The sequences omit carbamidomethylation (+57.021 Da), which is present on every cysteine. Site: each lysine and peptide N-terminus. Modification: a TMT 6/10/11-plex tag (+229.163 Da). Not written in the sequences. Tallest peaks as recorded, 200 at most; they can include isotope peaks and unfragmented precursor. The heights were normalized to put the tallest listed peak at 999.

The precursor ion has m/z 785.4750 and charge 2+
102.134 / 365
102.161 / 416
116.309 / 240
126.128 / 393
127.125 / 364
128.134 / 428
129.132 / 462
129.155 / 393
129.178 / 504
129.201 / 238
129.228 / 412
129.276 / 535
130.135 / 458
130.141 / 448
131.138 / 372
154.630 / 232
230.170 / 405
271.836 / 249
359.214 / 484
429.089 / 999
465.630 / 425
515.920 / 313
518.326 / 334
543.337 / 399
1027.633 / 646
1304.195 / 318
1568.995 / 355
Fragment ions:
mz,ion
1027.63,y(9)
359.21,b(1)
129.13,tag reporter
130.14,tag reporter
130.14,tag reporter
128.13,tag reporter
230.17,tag ion
543.34,b(3)
126.13,tag reporter
131.14,tag reporter
127.13,tag reporter
Possible sequences:
1. EALPDILTSIIR [tentative]
Measured neutral mass: 1568.935 Da

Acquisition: The biological source of the sample is Rattus norvegicus. The sample: strain: INS-1E; material: cell lysate; medium: Krebs-Ringer bicarbonate HEPES buffer; multiplexed conditions: high glucose 16.7 mM and low glucose 2.5 mM at 5, 30 and 60 min. The peptides result from digestion with trypsin. Instrument of acquisition: LTQ Orbitrap Elite.